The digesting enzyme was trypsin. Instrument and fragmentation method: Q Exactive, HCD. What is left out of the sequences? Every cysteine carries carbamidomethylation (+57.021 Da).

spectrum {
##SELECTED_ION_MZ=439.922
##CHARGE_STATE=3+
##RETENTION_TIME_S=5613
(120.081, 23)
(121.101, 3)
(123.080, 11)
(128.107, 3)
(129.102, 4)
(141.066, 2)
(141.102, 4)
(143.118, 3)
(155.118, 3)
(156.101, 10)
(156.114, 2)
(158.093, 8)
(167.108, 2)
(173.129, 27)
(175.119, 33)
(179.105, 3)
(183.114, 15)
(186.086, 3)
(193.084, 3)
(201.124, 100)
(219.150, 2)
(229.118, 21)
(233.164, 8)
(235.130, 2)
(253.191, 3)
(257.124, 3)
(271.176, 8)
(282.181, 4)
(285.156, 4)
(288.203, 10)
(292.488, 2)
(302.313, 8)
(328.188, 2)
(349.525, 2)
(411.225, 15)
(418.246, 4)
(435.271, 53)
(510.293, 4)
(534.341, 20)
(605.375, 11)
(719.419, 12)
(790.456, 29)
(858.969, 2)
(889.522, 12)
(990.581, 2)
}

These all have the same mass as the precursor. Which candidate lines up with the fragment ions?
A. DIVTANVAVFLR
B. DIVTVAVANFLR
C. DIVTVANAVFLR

C, which is DIVTVANAVFLR. Matched fragment ions of the b and y series: 9 for A, 9 for B and 11 for C.

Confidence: very high
Peak labels: 201.124 [a2]; 435.271 [y3]; 175.119 [y1]; 790.456 [y7]; 120.081 [Imm-F]; 229.118 [b2]; 534.341 [y4]; 411.225 [b4-H2O]; 889.522 [y8]; 719.419 [y6]; 605.375 [y5]; 288.203 [y2]; 158.093 [y1-NH3]; 271.176 [y2-NH3]; 418.246 [y3-NH3]; 510.293 [b5-H2O]; 285.156 [int(VAN)]; 257.124 [int(ANA)]; 186.086 [int(AN)]; 328.188 [b3]; 990.581 [y9]